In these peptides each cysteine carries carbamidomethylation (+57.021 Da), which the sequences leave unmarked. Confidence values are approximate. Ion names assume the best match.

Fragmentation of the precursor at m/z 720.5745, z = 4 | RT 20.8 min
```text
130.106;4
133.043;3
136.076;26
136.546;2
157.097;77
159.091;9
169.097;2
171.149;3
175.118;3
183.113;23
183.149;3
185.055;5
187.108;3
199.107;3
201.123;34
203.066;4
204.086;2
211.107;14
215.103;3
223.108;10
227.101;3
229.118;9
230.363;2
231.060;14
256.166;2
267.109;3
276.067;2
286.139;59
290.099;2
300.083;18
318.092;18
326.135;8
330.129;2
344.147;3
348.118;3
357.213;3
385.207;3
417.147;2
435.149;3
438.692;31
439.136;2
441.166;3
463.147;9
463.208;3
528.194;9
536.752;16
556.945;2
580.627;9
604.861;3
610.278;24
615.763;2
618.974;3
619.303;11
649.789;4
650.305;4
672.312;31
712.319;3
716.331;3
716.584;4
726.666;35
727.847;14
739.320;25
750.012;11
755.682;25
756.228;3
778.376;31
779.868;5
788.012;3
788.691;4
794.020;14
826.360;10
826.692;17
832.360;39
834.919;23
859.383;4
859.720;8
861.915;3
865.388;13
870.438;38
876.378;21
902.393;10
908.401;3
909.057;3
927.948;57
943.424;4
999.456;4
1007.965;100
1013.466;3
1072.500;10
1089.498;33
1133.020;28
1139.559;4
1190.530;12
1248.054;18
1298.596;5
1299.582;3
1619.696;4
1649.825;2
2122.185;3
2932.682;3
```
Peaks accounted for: y1 +R 175.118 | y4 +CAG 463.208 | y5 +F 610.278 | y6 +E 739.320 | y7 +H 876.378 | y7²⁺ 438.692 | y9 +PV 1072.500 | y9²⁺ 536.752 | y11 +PE 1298.596 | y12²⁺ +R 727.847 | y13²⁺ +T 778.376 | y14²⁺ +L 834.919 | y14³⁺ 556.945 | y15²⁺ +A 870.438 | y15³⁺ 580.627 | y16²⁺ +D 927.948 | y16³⁺ 618.974 | y17²⁺ +C 1007.965 | y17³⁺ 672.312 | y18²⁺ +Y 1089.498 | y18³⁺ 726.666 | y19²⁺ +S 1133.020 | y19³⁺ 755.682 | y20²⁺ +D 1190.530 | y20³⁺ 794.020 | y21²⁺ +D 1248.054 | y21³⁺ 832.360 | y22³⁺ +V 865.388 | y23³⁺ +E 908.401 | b2 +GV 157.097 | b3 +E 286.139 | b4 +V 385.207 | b24³⁺ 902.393 | y15-NH3²⁺ 861.915 | y17-NH3²⁺ 999.456 | a4 357.213 | int. DS-H2O 185.055 | int. VD-CO 187.108 | int. PE-CO 199.107 | int. VE-CO 201.123 | int. DS 203.066 | int. VE-H2O 211.107 | int. VD 215.103 | int. PE 227.101 | int. VE 229.118 | int. DD 231.060 | int. HE 267.109 | int. CD 276.067 | int. DDS-H2O 300.083 | int. DDS 318.092 | int. EVD-H2O 326.135 | int. VDD 330.129 | int. EVD 344.147 | C(cam) immonium 133.043 | Y immonium 136.076
First choice: GVEVDDSYCDALTRPEPVHEFCAGR (near certain)
Molecular formula: C121H183N35O43S2
Calculated monoisotopic mass: 2878.2650 Da
Precursor error: +1.3 ppm
Matched intensity: 82%
Bonds covered: 19 of 24
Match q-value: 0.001
Organism: Mus musculus
Precursor neutral mass: 2878.269 Da
Termini: one end was not made by the enzyme

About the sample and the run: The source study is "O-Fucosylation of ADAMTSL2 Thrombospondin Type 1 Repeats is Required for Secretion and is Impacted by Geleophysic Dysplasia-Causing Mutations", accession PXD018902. The sample was prepared from Mus musculus. The sample: strain: HEK293T (expression host); material: purified recombinant ADAMTSL2-Myc-6xHis protein. Enzyme used for proteolysis: trypsin. MS2 spectra: HCD, acquired on Q Exactive.